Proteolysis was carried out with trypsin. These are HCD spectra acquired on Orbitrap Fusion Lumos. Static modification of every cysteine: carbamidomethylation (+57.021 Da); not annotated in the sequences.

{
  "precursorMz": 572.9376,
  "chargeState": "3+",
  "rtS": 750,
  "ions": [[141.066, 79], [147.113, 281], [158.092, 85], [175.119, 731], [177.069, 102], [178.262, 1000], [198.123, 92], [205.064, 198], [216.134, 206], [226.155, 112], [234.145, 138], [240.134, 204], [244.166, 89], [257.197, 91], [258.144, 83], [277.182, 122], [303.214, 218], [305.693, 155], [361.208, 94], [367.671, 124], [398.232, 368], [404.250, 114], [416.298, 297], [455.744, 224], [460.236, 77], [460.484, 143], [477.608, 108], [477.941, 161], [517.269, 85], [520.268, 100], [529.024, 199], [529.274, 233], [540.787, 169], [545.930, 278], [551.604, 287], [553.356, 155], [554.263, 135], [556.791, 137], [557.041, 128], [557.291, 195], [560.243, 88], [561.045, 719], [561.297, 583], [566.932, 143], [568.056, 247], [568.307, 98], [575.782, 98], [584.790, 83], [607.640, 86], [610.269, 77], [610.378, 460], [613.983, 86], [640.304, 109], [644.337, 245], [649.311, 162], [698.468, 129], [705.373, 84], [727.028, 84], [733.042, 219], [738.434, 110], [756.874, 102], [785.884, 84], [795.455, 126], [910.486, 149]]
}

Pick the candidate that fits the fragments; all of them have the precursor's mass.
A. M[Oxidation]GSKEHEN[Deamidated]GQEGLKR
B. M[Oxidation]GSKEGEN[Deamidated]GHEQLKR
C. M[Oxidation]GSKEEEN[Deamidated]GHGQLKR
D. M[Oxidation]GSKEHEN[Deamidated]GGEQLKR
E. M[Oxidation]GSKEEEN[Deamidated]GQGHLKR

Result: E, M[Oxidation]GSKEEEN[Deamidated]GQGHLKR. Matched b and y ion counts: 7 for A, 7 for B, 13 for C, 7 for D and 17 for E.

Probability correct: 0.99
Interpreted peaks:
141.066	b2-CH4SO
158.092	y1-NH3
175.119	y1
177.069	a2
205.064	b2
277.182	y4²⁺
303.214	y2
305.693	y5²⁺
361.208	y6-NH3²⁺
398.232	y7²⁺
416.298	y3
455.744	y8²⁺
520.268	y9²⁺
551.604	precursor-CH4SO³⁺
553.356	y4
566.932	precursor-H2O³⁺
575.782	y10-H2O²⁺
584.790	y10²⁺
610.378	y5
640.304	y11-H2O²⁺
649.311	y11²⁺
738.434	y6
756.874	y13²⁺
795.455	y7
910.486	y8